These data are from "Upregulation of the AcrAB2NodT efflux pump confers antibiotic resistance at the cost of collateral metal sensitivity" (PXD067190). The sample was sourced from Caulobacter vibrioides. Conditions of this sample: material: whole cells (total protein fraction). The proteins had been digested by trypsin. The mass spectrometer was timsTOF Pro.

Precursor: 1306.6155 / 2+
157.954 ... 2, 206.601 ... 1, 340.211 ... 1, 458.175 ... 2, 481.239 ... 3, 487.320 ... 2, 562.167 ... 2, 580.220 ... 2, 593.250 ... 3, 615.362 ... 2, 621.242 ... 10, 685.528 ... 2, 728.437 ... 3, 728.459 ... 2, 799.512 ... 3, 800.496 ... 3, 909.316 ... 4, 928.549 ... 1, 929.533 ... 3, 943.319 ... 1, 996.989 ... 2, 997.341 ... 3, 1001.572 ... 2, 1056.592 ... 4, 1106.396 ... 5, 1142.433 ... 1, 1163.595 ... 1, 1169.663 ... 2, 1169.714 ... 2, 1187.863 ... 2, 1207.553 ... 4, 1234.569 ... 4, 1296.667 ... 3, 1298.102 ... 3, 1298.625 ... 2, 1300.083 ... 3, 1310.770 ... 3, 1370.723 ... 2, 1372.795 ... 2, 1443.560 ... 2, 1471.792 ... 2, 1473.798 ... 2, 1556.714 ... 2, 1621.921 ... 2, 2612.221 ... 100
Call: AQEEYGDDSFTAEIGAEAIQNLLK (prob. 90%)
PTMs: none
Chemical formula: C113H174N28O43
Monoisotopic mass: 2611.2290 Da
Explained intensity: 60%
Bond coverage: 8 of 23
Taxon: Caulobacter vibrioides
Neutral mass: 2611.216 Da
Identified fragments:
mz,ion
487.320,y4
621.242,b5
728.459,y6
799.512,y7
928.549,y8
1056.592,y10
1142.433,b10
1298.102,precursor-NH3 2+
1443.560,b13
2612.221,precursor